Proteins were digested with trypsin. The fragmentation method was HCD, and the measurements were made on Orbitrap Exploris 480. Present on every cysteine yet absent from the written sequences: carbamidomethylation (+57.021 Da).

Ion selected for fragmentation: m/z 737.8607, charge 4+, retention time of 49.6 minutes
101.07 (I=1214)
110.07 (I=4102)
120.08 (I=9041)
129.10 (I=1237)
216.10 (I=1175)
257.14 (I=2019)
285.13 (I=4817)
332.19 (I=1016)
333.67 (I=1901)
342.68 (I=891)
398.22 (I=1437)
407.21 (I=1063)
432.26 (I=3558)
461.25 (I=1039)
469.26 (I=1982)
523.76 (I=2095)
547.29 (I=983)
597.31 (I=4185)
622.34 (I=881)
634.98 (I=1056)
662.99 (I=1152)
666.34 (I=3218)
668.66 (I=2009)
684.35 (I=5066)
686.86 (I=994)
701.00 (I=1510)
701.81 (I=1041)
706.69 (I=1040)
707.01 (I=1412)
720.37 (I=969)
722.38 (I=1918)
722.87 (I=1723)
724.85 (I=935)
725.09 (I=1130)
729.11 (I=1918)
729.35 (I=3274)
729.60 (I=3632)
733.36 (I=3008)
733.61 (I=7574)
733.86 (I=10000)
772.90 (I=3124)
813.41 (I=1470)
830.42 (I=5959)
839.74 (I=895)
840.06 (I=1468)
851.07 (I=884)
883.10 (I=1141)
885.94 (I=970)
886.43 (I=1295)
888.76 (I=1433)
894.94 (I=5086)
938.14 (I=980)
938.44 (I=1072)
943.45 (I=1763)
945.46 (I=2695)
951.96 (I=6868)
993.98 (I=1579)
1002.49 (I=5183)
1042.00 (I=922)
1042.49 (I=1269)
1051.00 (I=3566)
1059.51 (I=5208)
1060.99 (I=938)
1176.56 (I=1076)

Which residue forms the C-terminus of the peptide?
Lysine, written K.

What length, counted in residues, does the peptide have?
25 residues long.

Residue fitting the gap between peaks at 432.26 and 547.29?
gap=115.03; residue=aspartate (D); residue mass=115.03

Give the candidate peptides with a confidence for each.
1. HFLAQSFNTNEDTAEKLRSPDDERK - almost certain, 99%

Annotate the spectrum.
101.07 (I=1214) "Q immonium"
110.07 (I=4102) "H immonium"
120.08 (I=9041) "F immonium"
129.10 (I=1237) "y_1-18"
216.10 (I=1175) "int. QS"
257.14 (I=2019) "a_2"
285.13 (I=4817) "b_2"
332.19 (I=1016) "none"
333.67 (I=1901) "b_6-18(2+)"
342.68 (I=891) "b_6(2+)"
398.22 (I=1437) "b_3"
407.21 (I=1063) "b_7-18(2+)"
432.26 (I=3558) "y_3"
461.25 (I=1039) "none"
469.26 (I=1982) "b_4"
523.76 (I=2095) "b_9(2+)"
547.29 (I=983) "y_4"
597.31 (I=4185) "b_5"
622.34 (I=881) "y_10(2+)"
634.98 (I=1056) "y_16(3+)"
662.99 (I=1152) "none"
666.34 (I=3218) "b_6-18"
668.66 (I=2009) "y_17(3+)"
684.35 (I=5066) "b_6"
686.86 (I=994) "y_11(2+)"
701.00 (I=1510) "none"
701.81 (I=1041) "none"
706.69 (I=1040) "none"
707.01 (I=1412) "none"
720.37 (I=969) "none"
722.38 (I=1918) "y_12(2+)"
722.87 (I=1723) "none"
724.85 (I=935) "none"
725.09 (I=1130) "none"
729.11 (I=1918) "none"
729.35 (I=3274) "none"
729.60 (I=3632) "none"
733.36 (I=3008) "precursor-18(4+)"
733.61 (I=7574) "precursor-17(4+)"
733.86 (I=10000) "precursor-17(4+) 13C"
772.90 (I=3124) "y_13(2+)"
813.41 (I=1470) "b_7-18"
830.42 (I=5959) "y_14(2+)"
839.74 (I=895) "none"
840.06 (I=1468) "none"
851.07 (I=884) "y_22(3+)"
883.10 (I=1141) "none"
885.94 (I=970) "y_15-18(2+)"
886.43 (I=1295) "y_15-17(2+)"
888.76 (I=1433) "none"
894.94 (I=5086) "y_15(2+)"
938.14 (I=980) "none"
938.44 (I=1072) "none"
943.45 (I=1763) "y_16-17(2+)"
945.46 (I=2695) "b_8"
951.96 (I=6868) "y_16(2+)"
993.98 (I=1579) "y_17-17(2+)"
1002.49 (I=5183) "none"
1042.00 (I=922) "none"
1042.49 (I=1269) "none"
1051.00 (I=3566) "y_18-17(2+)"
1059.51 (I=5208) "y_18(2+)"
1060.99 (I=938) "none"
1176.56 (I=1076) "y_20(2+)"

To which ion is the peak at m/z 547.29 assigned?
The identity of the m/z 547.29 peak is y_4: the last 4 residues (DERK), charge 1+.

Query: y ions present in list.
y3, y4, y10, y11, y12, y13, y14, y15, y16, y17, y18, y20 and y22.